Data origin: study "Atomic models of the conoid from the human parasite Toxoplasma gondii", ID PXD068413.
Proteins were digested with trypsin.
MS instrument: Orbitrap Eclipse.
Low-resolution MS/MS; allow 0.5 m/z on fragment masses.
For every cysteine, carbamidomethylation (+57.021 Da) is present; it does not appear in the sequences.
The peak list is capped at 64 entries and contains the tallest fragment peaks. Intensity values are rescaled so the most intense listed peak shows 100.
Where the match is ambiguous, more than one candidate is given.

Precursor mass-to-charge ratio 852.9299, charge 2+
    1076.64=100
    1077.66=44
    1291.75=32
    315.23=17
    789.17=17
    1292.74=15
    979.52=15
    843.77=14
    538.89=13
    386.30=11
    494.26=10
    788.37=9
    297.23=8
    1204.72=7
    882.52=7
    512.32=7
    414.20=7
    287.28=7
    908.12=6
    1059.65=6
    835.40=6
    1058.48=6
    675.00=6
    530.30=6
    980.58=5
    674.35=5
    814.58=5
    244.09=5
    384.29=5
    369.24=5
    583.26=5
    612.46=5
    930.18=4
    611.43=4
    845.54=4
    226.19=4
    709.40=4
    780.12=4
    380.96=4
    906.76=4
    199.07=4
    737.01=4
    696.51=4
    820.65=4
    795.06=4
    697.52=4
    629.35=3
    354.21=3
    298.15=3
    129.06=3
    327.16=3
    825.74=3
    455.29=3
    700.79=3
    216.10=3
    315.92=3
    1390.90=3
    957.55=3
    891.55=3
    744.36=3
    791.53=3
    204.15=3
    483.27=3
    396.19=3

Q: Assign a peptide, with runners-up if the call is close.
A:
* VGSAVSQPPGEIYSGTR (high, 99%)

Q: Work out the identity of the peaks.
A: b3-18 (226.19), b3 (244.09), a4 (287.28), b4-18 (297.23), b4 (315.23), a5 (386.30), b5 (414.20), b6-18 (483.27), y10^2+ (538.89), y5 (583.26), b7-18 (611.43), b7-17 (612.46), b7 (629.35), y6 (696.51), b8-17 (709.40), precursor-18^2+ (843.77), y8 (882.52), y9 (979.52), y9 iso1 (980.58), y10-17 (1059.65), y10 (1076.64), y10 iso1 (1077.66), y11 (1204.72), y12 (1291.75), y12 iso1 (1292.74), y13 (1390.90)

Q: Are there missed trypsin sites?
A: No missed cleavages.

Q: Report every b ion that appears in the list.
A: b3, b4, b5 and b7.

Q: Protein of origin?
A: Centrosomal protein of 44 kDa (TGME49_313790, S8G2T0), residues 727 to 743.